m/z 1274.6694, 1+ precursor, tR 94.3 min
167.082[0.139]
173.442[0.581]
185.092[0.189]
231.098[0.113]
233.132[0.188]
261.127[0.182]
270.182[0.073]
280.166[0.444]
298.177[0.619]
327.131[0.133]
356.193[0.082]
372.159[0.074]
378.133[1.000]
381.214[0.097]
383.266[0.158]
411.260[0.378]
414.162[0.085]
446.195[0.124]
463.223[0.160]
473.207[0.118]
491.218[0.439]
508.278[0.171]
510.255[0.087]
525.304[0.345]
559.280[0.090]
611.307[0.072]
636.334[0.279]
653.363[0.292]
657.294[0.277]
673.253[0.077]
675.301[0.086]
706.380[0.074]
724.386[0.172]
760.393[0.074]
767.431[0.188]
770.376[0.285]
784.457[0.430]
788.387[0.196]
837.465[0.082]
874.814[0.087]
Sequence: TEM[Oxidation]LPSILNQL
Reliability: 99%
Calculated mass: 1273.6588 Da; Precursor error: +2.6 ppm; Bonds covered: 5 of 10; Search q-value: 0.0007; From protein: Transcription factor BTF3 (BTF3, P20290); Location: 144-154; Species: Homo sapiens; Neutral mass: 1273.662 Da
Peaks accounted for: {"231.098": "b2", "280.166": "internal LPS-18", "298.177": "internal LPS", "356.193": "y3-18", "378.133": "b3", "411.260": "internal LPSI", "463.223": "a4", "491.218": "b4", "525.304": "internal PSILN", "611.307": "b6-64", "653.363": "internal PSILNQ", "657.294": "b6-18", "675.301": "b6", "724.386": "b7-64", "760.393": "a7", "767.431": "y7-17", "770.376": "b7-18", "784.457": "y7", "788.387": "b7"}

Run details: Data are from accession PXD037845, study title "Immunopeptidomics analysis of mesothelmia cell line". Sample origin: Homo sapiens. Cryomilled cells lysed in IGEPAL buffer; HLA-I complexes captured with W6/32 antibody, eluted with 10% acetic acid, RP-HPLC fractionated into 48 fractions concatenated to 10; nanoLC C18 Orbitrap Fusion DDA, HCD, no enzyme. The peptides under study were measured in the absence of a protease digestion step. Spectra from Orbitrap Fusion.